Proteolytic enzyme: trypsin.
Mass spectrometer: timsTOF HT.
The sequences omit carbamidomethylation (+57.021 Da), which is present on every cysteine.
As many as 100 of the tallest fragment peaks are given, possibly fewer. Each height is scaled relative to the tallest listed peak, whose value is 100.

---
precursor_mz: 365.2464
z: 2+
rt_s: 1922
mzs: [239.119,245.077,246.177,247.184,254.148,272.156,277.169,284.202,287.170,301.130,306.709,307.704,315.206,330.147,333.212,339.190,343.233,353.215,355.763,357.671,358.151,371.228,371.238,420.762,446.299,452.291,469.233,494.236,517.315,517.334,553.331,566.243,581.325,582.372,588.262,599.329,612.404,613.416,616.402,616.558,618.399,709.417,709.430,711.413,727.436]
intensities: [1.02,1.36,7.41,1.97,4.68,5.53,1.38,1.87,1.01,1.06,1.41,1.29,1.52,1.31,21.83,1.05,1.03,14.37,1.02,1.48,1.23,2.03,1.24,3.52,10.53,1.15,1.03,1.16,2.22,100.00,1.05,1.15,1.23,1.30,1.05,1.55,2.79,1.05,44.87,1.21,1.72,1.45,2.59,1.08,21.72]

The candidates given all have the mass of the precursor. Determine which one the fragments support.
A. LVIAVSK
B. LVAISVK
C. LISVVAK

Pick B, LVAISVK.

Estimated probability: 0.99
Labelled peaks: {"246.177": "y2", "333.212": "y3", "446.299": "y4", "517.334": "y5", "616.402": "y6", "284.202": "b3", "315.206": "y3-H2O", "371.228": "VAIS internal"}